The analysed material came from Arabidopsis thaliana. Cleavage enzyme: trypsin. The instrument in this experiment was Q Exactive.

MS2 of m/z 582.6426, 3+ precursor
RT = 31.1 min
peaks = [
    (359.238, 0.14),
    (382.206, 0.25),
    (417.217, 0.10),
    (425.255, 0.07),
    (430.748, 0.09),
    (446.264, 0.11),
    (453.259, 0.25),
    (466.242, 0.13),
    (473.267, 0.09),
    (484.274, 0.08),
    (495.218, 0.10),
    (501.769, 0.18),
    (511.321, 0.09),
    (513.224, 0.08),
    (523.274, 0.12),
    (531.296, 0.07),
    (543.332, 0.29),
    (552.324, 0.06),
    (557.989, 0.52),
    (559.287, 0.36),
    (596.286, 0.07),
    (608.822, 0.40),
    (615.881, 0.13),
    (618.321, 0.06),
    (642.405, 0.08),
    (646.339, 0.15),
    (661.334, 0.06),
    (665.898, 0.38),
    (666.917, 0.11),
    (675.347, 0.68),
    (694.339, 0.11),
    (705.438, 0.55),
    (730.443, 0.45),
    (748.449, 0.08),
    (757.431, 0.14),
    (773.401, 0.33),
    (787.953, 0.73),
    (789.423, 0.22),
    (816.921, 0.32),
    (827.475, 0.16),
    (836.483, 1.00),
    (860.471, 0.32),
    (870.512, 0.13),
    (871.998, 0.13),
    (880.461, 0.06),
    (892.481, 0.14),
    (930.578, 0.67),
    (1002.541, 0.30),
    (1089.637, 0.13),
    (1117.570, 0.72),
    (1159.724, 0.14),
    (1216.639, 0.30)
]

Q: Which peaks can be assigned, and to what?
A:
mz,ion
359.238,y3
531.296,y5
618.321,y6
675.347,y7
860.471,y8
1002.541,y10
501.769,y10²⁺
1117.570,y11
559.287,y11²⁺
1216.639,y12
608.822,y12²⁺
773.401,y15²⁺
816.921,y16²⁺
694.339,b14²⁺

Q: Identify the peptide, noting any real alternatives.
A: LSSELVDAAK[Carbamidomethyl]GSGDAIR
Estimated probability: 0.90